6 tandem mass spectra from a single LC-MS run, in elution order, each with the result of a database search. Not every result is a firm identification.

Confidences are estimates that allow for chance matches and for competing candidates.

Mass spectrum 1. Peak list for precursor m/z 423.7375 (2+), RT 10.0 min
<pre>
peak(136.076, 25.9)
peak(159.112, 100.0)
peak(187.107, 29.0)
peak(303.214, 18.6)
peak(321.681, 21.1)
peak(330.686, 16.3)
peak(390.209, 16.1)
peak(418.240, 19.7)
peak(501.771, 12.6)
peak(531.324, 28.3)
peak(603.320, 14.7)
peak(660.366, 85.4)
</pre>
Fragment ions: 159.112 -> a2; 187.107 -> b2; 303.214 -> y2; 321.681 -> y5-18^2; 330.686 -> y5^2; 418.240 -> y3; 531.324 -> y4; 660.366 -> y5
Peptide call: SVEIDRK, almost certain

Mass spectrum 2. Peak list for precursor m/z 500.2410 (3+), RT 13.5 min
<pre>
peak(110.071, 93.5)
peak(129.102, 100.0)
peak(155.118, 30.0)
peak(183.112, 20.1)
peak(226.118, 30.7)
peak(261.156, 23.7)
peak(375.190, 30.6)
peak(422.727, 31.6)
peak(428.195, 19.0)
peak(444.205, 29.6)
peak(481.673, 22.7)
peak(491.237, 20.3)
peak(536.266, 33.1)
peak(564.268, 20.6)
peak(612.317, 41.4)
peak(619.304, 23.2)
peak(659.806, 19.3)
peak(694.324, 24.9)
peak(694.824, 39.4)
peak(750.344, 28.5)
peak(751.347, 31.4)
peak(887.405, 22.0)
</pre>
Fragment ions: 110.071 -> Imm-H; 129.102 -> y1-18; 183.112 -> b2-17; 261.156 -> y2; 375.190 -> b7^2; 428.195 -> b4; 444.205 -> y7^2; 536.266 -> y9^2; 612.317 -> b6; 619.304 -> y5; 750.344 -> y6; 887.405 -> y7
Peptide call: KAN(-nh3)MLAHMETQNK, less likely

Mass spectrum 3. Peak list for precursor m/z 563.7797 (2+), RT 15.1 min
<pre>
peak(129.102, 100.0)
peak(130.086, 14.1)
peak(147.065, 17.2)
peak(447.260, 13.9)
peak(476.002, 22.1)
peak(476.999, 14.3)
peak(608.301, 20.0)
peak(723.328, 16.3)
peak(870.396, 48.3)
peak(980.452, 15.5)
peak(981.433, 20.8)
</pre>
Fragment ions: 129.102 -> y1-18; 130.086 -> y1-17; 608.301 -> y5; 723.328 -> y6; 870.396 -> y7; 980.452 -> b8; 981.433 -> y8-17
Peptide call: KQFN(deam)ANFEK, highly likely; alternatively KQFNAN(deam)FEK, less likely

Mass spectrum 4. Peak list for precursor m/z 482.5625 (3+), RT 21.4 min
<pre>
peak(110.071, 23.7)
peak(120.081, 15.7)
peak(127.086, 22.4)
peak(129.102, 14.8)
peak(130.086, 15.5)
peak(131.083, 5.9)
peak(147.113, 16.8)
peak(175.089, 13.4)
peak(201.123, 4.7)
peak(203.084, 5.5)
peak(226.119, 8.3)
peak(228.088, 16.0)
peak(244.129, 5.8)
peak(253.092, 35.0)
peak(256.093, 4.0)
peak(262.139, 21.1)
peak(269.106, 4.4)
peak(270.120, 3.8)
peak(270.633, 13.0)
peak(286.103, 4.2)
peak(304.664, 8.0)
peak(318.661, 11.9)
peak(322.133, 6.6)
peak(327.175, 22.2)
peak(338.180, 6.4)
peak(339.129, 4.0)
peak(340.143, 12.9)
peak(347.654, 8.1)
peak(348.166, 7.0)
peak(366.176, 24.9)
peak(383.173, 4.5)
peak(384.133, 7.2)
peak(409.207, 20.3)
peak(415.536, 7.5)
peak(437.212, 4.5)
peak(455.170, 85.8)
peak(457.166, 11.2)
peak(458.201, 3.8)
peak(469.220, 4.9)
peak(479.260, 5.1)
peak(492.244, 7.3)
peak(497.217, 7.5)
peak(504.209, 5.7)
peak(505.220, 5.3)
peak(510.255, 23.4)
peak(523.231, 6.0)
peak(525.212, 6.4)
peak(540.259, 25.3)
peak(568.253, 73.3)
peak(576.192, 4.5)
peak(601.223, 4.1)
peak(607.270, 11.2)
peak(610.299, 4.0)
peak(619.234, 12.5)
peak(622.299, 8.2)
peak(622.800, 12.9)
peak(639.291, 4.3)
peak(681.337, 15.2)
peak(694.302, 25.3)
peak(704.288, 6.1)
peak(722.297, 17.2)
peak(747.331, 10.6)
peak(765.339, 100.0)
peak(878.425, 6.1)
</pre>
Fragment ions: 110.071 -> Imm-H; 120.081 -> Imm-F; 129.102 -> y1-18; 130.086 -> y1-17; 147.113 -> y1; 175.089 -> a2; 203.084 -> b2; 228.088 -> b4^2; 244.129 -> y2-18; 253.092 -> internal-HD; 256.093 -> internal-ASD(-h2o); 262.139 -> y2; 269.106 -> internal-MH; 286.103 -> internal-SD(-h2o)T; 322.133 -> b3-18; 340.143 -> b3; 347.654 -> y6^2; 366.176 -> internal-HDI; 383.173 -> y7^2; 384.133 -> internal-MHD; 409.207 -> y3; 455.170 -> b4; 479.260 -> internal-HDII; 492.244 -> y4-18; 497.217 -> internal-MHDI; 510.255 -> y4; 540.259 -> a5; 568.253 -> b5; 607.270 -> y5; 622.299 -> y11^2; 681.337 -> b6; 694.302 -> y6; 747.331 -> y7-18; 765.339 -> y7; 878.425 -> y8
Peptide call: AMHDIIASD(-h2o)TFDK, about even; alternatively AMHDIIAS(-h2o)DTFDK, less likely; alternatively AMHDIIASDT(-h2o)FDK, less likely

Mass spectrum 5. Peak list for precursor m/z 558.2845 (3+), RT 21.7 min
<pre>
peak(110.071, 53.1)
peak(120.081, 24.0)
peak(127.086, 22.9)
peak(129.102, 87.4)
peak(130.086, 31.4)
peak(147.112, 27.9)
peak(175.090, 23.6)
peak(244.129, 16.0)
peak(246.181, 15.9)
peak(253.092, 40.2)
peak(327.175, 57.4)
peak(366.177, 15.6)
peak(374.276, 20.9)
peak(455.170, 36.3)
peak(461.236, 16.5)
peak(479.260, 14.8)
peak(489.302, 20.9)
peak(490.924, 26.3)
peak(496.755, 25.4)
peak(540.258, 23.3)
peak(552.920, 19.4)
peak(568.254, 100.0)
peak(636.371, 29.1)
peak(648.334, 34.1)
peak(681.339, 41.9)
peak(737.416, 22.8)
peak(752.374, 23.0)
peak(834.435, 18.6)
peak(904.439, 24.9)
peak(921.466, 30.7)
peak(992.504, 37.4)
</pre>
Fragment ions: 110.071 -> Imm-H; 120.081 -> Imm-F; 129.102 -> y1-18; 130.086 -> y1-17; 147.112 -> y1; 175.090 -> a2; 244.129 -> internal-DK; 246.181 -> y2; 253.092 -> internal-HD; 366.177 -> internal-HDI; 374.276 -> y3; 455.170 -> b4; 461.236 -> y8^2; 479.260 -> internal-HDII; 489.302 -> y4; 490.924 -> y13^3; 496.755 -> y9^2; 540.258 -> a5; 568.254 -> b5; 636.371 -> y5; 681.339 -> b6; 737.416 -> y6; 752.374 -> b7; 834.435 -> y7; 904.439 -> y8-17; 921.466 -> y8; 992.504 -> y9
Peptide call: AMHDIIASD(-h2o)TFDKVK, more likely than not; alternatively AMHDIIAS(-h2o)DTFDKVK, less likely

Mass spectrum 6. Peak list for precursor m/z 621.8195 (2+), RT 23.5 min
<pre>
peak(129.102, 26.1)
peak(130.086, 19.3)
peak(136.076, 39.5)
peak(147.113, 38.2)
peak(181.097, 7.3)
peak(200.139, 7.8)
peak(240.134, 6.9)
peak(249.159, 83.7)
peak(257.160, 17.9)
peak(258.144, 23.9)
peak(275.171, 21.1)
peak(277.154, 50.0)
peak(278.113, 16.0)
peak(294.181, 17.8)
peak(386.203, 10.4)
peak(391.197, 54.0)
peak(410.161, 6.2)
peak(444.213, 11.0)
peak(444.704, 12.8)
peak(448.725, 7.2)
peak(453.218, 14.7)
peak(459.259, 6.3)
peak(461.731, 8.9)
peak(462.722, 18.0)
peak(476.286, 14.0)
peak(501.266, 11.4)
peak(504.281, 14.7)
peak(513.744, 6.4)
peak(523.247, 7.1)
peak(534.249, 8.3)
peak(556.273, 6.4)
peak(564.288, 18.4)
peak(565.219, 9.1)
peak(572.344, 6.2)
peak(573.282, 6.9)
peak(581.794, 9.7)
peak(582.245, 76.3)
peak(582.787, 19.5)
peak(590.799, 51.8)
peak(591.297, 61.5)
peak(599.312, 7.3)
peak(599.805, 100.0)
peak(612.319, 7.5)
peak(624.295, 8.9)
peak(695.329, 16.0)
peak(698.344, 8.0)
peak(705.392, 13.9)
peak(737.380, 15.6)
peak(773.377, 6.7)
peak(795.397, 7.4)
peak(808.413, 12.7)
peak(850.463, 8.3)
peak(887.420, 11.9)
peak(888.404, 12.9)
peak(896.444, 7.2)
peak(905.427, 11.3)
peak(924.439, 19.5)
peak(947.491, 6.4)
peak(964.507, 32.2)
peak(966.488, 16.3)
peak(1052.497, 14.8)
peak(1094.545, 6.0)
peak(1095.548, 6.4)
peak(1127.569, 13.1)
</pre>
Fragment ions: 129.102 -> y1-18; 130.086 -> y1-17; 136.076 -> Imm-Y; 147.113 -> y1; 249.159 -> a2; 257.160 -> y2-18; 258.144 -> y2-17; 275.171 -> y2; 277.154 -> b2; 391.197 -> b3; 410.161 -> y3-18; 476.286 -> a4; 504.281 -> b4; 556.273 -> y9-18^2; 966.488 -> y8
Peptide call: IYNILTPEQK and an aluminium ion in place of three protons (+23.958 Da), position not fixed by the fragments, highly likely

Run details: Sample organism: Escherichia coli. The sample was digested using trypsin. Measurements were performed with Orbitrap Astral as the instrument.